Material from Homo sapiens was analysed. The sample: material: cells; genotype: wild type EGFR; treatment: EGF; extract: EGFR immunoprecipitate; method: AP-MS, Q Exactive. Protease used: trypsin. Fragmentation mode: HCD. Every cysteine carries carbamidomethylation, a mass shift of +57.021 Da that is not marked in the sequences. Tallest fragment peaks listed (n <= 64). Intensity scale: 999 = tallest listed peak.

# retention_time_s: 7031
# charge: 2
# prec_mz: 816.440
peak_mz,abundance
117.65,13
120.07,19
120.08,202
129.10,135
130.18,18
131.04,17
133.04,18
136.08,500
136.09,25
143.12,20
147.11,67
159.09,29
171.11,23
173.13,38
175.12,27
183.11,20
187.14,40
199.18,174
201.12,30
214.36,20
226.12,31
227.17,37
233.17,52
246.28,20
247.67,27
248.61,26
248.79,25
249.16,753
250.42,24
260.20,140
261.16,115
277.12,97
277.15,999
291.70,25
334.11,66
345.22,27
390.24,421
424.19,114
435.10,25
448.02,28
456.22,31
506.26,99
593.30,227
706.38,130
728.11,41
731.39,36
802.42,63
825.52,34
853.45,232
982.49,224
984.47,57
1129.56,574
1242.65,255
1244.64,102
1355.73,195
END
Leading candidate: LYLIFEFLSMDLK
Conf.: 99%
Calculated mass: 1630.8681 Da; Bonds covered: 10 of 12; Organism: Homo sapiens; Neutral mass: 1630.865 Da; Stretches of unproven order: L1-Y2, M10-D11
Peak annotations: 120.08 (immonium F) | 129.10 (y1-H2O) | 136.08 (immonium Y) | 147.11 (y1) | 173.13 (int LS-CO) | 183.11 (int LS-H2O) | 199.18 (int LI-CO) | 201.12 (int LS) | 227.17 (int LI) | 233.17 (int IF-CO) | 249.16 (a2) | 260.20 (y2) | 261.16 (int IF) | 277.15 (b2) | 334.11 (int SMD) | 390.24 (b3) | 424.19 (int FEF) | 506.26 (y4) | 593.30 (y5) | 706.38 (y6) | 853.45 (y7) | 982.49 (y8) | 1129.56 (y9) | 1242.65 (y10) | 1355.73 (y11)